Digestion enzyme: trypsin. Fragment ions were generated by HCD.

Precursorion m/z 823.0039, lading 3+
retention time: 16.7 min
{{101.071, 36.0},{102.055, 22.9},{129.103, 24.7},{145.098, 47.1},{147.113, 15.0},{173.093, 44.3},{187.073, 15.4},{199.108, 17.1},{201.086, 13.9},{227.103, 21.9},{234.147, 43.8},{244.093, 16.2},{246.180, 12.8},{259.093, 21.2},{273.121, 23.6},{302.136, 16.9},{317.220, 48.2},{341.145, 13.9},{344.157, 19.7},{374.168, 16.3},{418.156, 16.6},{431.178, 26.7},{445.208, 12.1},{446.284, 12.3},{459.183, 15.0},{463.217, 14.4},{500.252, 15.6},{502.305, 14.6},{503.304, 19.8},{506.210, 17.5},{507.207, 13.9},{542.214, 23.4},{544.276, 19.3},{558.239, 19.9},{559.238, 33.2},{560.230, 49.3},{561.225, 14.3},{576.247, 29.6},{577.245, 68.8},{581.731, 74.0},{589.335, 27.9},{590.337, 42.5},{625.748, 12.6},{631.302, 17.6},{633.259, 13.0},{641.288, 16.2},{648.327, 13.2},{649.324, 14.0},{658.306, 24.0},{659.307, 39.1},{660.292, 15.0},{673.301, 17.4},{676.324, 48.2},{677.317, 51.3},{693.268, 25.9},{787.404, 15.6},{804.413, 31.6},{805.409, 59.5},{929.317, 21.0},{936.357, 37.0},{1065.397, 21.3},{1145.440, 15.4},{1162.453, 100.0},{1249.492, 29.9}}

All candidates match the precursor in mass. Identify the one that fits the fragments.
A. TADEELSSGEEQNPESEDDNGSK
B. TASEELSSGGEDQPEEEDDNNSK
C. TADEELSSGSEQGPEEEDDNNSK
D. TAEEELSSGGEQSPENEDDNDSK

Answer: D
Match counts for b and y ions: 3 for A, 4 for B, 3 for C and 14 for D.

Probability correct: 0.99
Fragment annotation: y1 (147.11), y2 (234.15), y4 (463.22), y6 (693.27), y8 (936.36), y9 (1065.40), y10 (1162.45), y10²⁺ (581.73), y11 (1249.49), b2 (173.09), b3 (302.14), b4 (431.18), b5 (560.23), b6 (673.30), y1-H2O (129.10), y4-H2O (445.21), y5-NH3 (561.23), y10-NH3 (1145.44), b5-H2O (542.21), a2 (145.10), int GGE (244.09), int PEN (341.15), imm. Q (101.07), imm. E (102.06)